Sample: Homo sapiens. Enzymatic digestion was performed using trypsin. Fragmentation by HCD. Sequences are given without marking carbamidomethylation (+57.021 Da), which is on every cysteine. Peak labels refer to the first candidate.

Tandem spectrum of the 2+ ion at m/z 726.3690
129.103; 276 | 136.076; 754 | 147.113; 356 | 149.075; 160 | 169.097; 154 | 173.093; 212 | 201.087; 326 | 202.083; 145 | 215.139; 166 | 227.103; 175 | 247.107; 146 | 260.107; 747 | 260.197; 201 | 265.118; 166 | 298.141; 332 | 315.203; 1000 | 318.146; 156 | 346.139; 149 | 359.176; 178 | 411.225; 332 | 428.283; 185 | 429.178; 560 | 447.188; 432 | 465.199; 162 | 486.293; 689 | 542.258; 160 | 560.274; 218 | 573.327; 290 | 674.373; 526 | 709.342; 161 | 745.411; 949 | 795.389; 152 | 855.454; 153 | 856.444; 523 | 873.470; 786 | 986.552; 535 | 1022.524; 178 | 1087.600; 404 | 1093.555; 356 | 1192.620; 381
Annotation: 147.113 y1+ +K, 260.197 y2+ +I, 486.293 y4+ +PE, 573.327 y5+ +S, 674.373 y6+ +T, 745.411 y7+ +A, 873.470 y8+ +Q, 986.552 y9+ +L, 1087.600 y10+ +T, 201.087 b2+ +EA, 465.199 b4+ +YT, 129.103 y1-H2O+, 855.454 y8-H2O+, 856.444 y8-NH3+, 346.139 b3-H2O+, 447.188 b4-H2O+, 560.274 b5-H2O+, 173.093 a2+, 215.139 int(TL), 227.103 int(PE), 247.107 int(YT-H2O), 265.118 int(YT), 136.076 immonium Y
Assignment: EAYTLQATSPEIK picked at isotope +1
Reliability: fairly confident
Also possible: -
Elemental formula: C64H103N15O23 | Theoretical neutral mass: 1449.7351 Da | Cleavages seen: 10 of 12 | Protein match: Rho guanine nucleotide exchange factor 40 (ARHGEF40, Q8TER5) | Protein's organism: Homo sapiens | Residues whose order the peaks leave open: E1-A2, P10-E11